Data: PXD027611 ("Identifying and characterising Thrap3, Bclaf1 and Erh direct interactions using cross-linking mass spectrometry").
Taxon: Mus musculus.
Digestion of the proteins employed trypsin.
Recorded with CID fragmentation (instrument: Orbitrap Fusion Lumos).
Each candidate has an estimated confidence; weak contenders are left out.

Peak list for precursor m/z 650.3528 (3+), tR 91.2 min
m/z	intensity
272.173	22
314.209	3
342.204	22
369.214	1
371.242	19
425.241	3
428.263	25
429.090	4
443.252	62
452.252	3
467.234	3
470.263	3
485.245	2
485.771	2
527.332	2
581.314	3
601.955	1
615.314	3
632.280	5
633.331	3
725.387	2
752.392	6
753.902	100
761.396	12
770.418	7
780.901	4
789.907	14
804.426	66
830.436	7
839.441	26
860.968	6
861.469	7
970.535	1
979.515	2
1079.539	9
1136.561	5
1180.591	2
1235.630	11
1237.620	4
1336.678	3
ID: [Formyl]-TVITPDPNLSIDQVGVPR (highly likely, 85%); alternatively none of these (less likely, 15%)
Mods: formylation on the N-terminus; Elemental formula: C85H141N23O29; Monoisotopic mass: 1948.0266 Da; Mass error: +5.1 ppm; Explained intensity: 73%; Bond coverage: 10 of 17; Measured neutral mass: 1948.037 Da; Residues whose order the peaks leave open: T1-V2, P5-P7, N8-L9, S10-I11, D12-Q13, P17-R18
Annotated peaks: 272.173 is y2; 371.242 is y3; 428.263 is y4; 527.332 is y5; 770.418 is y7; 970.535 is y9; 485.771 is y9^2; 753.902 is y14^2; 804.426 is y15^2; 860.968 is y16^2; 342.204 is b3; 443.252 is b4; 752.392 is b7; 979.515 is b9; 425.241 is b4-18; 314.209 is a3; 861.469 is y16^2 isotope